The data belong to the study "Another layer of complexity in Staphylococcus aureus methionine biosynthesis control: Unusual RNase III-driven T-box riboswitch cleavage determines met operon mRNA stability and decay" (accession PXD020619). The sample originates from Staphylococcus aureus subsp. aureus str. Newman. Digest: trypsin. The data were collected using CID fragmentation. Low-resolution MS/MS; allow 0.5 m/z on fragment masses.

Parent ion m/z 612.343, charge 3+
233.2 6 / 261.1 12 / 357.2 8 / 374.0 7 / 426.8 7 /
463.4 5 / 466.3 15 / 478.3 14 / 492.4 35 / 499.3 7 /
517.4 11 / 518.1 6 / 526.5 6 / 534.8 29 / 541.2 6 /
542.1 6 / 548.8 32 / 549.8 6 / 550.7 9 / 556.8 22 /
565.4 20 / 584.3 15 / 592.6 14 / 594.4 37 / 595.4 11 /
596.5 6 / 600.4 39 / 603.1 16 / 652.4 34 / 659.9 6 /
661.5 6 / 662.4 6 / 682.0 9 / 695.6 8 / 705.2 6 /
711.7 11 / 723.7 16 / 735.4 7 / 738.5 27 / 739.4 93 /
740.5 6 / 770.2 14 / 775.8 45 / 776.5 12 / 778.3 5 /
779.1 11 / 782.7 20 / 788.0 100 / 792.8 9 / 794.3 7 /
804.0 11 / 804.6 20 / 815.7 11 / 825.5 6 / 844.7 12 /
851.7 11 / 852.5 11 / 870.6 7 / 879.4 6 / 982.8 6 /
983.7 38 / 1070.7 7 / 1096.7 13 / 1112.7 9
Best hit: FLVLHIPYISSVDFGK
Chance of being right: 99%
Mods: none
Molecular formula: C90H135N19O22
Explained intensity: 54%
Source protein: Methionine import ATP-binding protein MetN 2 (metN2, Q99VG8)
Taxon: Staphylococcus aureus
What each peak is: 466.3 y_4+, 565.4 y_5+ +V, 652.4 y_6+ +S, 739.4 y_7+ +S, 852.5 y_8+ +I, 426.8 y_8++, 1112.7 y_10+ +PY, 556.8 y_10++, 682.0 y_12++ +HI, 738.5 y_13++ +L, 788.0 y_14++ +V, 844.7 y_15++ +L, 261.1 b_2+ +FL, 723.7 b_6+, 983.7 b_8+ +PY, 492.4 b_8++, 1096.7 b_9+ +I, 548.8 b_9++, 592.6 b_10++ +S, 499.3 y_9-H2O++, 779.1 y_14-H2O++, 233.2 a_2+, 695.6 a_6+, 740.5 y_7+ iso1